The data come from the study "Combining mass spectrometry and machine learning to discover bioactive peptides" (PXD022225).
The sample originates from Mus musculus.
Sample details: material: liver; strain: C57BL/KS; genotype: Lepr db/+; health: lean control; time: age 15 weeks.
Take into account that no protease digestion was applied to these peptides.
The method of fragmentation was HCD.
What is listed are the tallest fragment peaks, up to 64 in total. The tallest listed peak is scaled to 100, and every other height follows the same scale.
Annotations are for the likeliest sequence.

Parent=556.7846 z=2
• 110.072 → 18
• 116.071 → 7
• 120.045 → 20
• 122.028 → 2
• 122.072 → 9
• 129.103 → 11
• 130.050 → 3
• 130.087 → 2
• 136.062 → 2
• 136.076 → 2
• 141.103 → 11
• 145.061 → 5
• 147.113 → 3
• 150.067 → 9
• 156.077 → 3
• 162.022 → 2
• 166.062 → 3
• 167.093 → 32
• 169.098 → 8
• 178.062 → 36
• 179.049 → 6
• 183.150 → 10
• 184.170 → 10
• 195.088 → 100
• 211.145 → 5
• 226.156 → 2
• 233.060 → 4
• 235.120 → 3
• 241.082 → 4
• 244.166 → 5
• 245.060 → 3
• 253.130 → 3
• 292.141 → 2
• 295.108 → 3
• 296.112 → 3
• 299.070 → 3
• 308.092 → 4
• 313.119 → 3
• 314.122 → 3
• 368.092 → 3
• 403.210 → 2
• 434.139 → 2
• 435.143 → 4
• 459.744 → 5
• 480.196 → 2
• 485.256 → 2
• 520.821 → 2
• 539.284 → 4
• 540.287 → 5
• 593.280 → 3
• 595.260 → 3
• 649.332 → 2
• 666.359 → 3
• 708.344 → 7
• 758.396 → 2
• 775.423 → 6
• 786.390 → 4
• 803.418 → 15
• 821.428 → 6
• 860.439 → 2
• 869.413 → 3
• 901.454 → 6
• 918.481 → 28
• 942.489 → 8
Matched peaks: 116.071 [y1 +P], 253.130 [y2 +H], 595.260 [y5 +NNN], 708.344 [y6 +L], 821.428 [y7 +I], 918.481 [y8 +P], 459.744 [y8++], 195.088 [b2 +GH], 292.141 [b3 +P], 860.439 [b8], 235.120 [y2-H2O], 901.454 [y8-NH3], 167.093 [a2], 183.150 [PI-CO internal], 211.145 [PI internal], 480.196 [NNNH internal], 666.359 [PILNNN internal], 110.072 [imm H]
Proposed sequence: GHPILNNNHP
Reliability: 0.99
Theoretical neutral mass: 1111.5523 Da
Mass error: +2.1 ppm
Intensity explained: 49%
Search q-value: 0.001